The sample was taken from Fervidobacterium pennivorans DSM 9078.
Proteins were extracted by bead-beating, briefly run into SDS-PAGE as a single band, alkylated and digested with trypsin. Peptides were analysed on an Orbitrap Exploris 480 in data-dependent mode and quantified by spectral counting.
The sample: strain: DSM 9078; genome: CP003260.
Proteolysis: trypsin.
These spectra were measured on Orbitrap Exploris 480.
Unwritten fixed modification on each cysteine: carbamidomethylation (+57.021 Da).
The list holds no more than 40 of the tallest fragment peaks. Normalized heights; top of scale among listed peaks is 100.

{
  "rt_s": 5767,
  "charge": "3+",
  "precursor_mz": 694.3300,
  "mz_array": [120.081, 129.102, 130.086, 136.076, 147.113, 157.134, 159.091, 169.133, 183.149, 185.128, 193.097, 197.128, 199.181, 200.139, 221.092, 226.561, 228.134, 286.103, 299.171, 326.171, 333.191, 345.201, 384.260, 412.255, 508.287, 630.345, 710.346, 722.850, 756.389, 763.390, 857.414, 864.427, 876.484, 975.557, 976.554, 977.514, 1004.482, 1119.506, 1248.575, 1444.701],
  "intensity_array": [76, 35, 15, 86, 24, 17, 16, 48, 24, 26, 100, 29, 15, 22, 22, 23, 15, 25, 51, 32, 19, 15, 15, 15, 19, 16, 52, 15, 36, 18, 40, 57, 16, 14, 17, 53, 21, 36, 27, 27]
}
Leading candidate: GYDSTIPVSMEEMLMHIK, 60%
Fragment matches: {"y1": 147.113, "y10": 1248.575, "y12": 1444.701, "y12 2+": 722.850, "b2": 221.092, "y1-H2O": 129.102, "y1-NH3": 130.086, "y15-H2O 2+": 864.427, "a2": 193.097, "imm(Y)": 136.076}